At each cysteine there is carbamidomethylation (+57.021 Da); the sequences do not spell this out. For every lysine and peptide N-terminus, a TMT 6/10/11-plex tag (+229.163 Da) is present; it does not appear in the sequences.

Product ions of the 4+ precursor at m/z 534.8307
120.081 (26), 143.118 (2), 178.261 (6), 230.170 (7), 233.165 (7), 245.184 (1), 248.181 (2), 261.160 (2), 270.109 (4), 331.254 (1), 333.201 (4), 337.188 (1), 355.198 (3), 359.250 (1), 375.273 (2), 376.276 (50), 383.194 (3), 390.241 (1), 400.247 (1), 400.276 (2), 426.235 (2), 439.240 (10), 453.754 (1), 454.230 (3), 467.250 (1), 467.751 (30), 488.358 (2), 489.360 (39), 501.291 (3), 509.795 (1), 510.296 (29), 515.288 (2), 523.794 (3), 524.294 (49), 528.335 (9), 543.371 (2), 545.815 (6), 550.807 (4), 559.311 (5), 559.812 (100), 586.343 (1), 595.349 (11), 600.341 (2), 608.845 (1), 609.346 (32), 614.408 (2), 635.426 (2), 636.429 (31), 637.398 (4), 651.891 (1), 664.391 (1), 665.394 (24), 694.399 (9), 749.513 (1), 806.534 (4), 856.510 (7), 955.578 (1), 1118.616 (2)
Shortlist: {"AVQHPDGLAVLGIFLK": "99%"}
Theoretical neutral mass: 2135.2872 Da; Bonds covered: 13 of 15; Residues whose order the peaks leave open: A1-V2, P5-D6
Assignments: immonium F = 120.08, cleaved tag = 230.17, internal IF-CO = 233.17, y2++ = 245.18, internal IF = 261.16, internal PDG = 270.11, b4++ = 333.20, y1-NH3 = 359.25, y1 = 376.28, internal PDGL = 383.19, b2 = 400.28, b6++ = 439.24, internal PDGLA = 454.23, b7++ = 467.75, y2 = 489.36, b8-H2O++ = 515.29, b8++ = 524.29, b3 = 528.34, b9-H2O++ = 550.81, b9++ = 559.81, b10-H2O++ = 600.34, b10++ = 609.35, y3 = 636.43, a4 = 637.40, b4 = 665.39, b12++ = 694.40, y4 = 749.51, y5 = 806.53, b9 = 1118.62

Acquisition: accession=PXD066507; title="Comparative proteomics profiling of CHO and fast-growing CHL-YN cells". Sample from Cricetulus griseus. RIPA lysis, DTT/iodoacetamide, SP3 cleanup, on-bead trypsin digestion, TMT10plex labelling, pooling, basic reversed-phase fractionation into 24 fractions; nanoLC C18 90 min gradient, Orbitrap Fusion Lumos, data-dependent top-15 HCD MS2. Experimental condition: tmt channels: CHO-K1-IgG cells, CHL-YN-IgG cells, lung tissue (triplicates); fraction: 24. enzyme=trypsin. The instrument in this experiment was Orbitrap Fusion Lumos; ions were fragmented by HCD.